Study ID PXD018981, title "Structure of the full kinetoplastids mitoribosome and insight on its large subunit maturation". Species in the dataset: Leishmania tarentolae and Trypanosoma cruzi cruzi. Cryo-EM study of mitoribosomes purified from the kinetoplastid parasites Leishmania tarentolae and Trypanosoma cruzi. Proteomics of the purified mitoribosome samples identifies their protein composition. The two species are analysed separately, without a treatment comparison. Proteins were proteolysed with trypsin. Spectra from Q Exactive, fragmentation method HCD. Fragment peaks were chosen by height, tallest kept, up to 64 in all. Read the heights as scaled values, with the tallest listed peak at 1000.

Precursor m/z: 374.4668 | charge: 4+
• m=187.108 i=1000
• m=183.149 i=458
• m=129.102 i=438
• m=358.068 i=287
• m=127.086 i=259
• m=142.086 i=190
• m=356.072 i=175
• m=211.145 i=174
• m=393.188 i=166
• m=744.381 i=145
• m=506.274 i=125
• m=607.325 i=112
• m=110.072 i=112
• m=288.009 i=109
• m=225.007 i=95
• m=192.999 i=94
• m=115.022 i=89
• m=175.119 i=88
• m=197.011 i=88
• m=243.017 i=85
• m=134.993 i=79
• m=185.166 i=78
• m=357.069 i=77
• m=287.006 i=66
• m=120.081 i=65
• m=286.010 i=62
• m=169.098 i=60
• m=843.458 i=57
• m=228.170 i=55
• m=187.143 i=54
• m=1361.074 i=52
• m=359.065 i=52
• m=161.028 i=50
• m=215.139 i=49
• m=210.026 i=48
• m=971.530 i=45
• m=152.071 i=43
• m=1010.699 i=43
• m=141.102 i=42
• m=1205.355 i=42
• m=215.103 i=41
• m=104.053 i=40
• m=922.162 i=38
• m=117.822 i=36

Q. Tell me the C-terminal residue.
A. Arginine, written R.

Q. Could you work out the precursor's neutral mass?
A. The calculation (m/z − 1.00728) × 4 returns 1493.838 Da.

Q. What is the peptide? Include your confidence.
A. DVPLVKVHTIMSR
Confidence: confident
Runners-up: none

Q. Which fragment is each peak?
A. y1 = 175.119; y3 = 393.188; y4 = 506.274; y5 = 607.325; y6 = 744.381; y7 = 843.458; y8 = 971.530; b2 = 215.103; a2 = 187.108; Imm-M = 104.053; Imm-H = 110.072

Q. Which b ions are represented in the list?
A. b2.